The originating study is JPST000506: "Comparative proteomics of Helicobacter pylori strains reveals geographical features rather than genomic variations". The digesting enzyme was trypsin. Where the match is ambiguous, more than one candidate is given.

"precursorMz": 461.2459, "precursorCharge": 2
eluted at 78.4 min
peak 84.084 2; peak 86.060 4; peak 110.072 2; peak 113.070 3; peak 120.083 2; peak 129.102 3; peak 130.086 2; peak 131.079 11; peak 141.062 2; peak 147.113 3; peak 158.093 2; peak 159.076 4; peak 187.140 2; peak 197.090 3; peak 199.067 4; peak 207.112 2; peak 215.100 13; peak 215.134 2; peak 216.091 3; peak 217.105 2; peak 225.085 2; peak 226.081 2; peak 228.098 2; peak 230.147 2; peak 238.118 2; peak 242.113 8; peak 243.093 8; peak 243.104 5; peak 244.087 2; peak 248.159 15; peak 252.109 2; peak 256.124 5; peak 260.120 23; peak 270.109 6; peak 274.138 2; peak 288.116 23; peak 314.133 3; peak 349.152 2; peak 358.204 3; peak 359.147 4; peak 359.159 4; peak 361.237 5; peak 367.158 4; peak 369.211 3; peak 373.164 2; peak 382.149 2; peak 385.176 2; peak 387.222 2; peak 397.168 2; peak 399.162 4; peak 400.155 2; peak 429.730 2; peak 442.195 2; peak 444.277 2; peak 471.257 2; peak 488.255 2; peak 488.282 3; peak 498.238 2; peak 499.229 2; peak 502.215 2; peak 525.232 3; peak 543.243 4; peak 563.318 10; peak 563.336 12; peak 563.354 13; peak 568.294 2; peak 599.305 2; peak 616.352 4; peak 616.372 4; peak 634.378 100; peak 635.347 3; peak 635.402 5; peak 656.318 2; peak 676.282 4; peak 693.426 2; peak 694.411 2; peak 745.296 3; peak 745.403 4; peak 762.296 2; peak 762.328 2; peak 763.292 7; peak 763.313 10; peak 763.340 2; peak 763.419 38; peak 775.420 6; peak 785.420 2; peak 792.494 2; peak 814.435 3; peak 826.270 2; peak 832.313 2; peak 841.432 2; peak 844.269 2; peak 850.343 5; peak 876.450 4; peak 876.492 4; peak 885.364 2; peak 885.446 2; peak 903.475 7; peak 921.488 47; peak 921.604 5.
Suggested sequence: (cam)-TEATTLTK (45%) / (cam)-TEATTITK (45%)
The I/L forms fit the peaks equally well.
Explained peaks (top candidate): y6 634.38, precursor 921.49, y7 763.42, a2 260.12, b2 288.12, y2 248.16, y5 563.34, a1 131.08, b2-H2O 270.11, b3 359.16, y7-H2O 745.40, y6-H2O 616.37, b1 159.08, b5-H2O 543.24, y1-H2O 129.10, y1 147.11, y4-H2O 444.28, y2-H2O 230.15, y1-NH3 130.09, b4-H2O 442.20, internal ATT 274.14, internal ATTL 387.22, b6-H2O 656.32